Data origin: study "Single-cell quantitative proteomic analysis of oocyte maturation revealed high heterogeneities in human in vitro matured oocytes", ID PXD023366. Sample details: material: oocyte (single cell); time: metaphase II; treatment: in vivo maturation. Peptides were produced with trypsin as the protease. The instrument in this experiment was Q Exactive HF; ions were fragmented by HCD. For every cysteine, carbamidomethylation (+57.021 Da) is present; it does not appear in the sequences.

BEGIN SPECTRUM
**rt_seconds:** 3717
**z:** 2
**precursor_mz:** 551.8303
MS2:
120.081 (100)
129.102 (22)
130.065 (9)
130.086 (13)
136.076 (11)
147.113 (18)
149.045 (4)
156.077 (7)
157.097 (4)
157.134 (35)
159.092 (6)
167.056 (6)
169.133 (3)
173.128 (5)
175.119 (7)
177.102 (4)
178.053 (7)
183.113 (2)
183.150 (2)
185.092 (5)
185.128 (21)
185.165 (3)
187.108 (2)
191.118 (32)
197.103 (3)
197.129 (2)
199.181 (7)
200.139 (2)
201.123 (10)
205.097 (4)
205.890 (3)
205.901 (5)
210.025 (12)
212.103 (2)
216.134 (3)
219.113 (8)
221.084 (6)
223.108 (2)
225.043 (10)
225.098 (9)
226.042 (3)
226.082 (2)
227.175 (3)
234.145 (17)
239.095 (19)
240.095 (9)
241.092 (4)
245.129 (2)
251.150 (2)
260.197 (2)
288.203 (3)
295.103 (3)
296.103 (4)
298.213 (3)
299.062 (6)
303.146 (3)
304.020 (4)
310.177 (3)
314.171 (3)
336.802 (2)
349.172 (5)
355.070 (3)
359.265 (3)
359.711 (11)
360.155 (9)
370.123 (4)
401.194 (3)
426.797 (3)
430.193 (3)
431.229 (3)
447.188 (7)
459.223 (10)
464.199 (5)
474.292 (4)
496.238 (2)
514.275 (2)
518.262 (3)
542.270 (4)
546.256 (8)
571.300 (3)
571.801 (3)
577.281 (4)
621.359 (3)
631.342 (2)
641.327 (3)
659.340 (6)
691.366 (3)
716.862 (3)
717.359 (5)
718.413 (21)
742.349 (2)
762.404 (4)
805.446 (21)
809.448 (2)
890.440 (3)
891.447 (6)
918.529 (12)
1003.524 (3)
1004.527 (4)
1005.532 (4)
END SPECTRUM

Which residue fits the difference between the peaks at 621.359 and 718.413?
The gap comes to 97.054. The residue that fits is proline (P), residue mass 97.053.

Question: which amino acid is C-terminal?
Residue: lysine (K).

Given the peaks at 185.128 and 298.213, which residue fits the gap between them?
Spacing 113.085 -> leucine or isoleucine (L/I), residue mass 113.084.

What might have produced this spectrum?
ALISPFDVIK (very high)

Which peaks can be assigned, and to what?
immonium F (120.081) | y1-H2O (129.102) | y1-NH3 (130.086) | y1 (147.113) | a2 (157.134) | b2 (185.128) | y2 (260.197) | b3 (298.213) | y3 (359.265) | y6++ (359.711) | PFD internal (360.155) | SPFD internal (447.188) | PFDV internal (459.223) | y4 (474.292) | y5 (621.359) | y6 (718.413) | y7 (805.446) | y8 (918.529)

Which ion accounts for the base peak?
For m/z 120.081, the assignment is immonium F: the immonium ion of phenylalanine.

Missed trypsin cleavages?
The peptide contains none.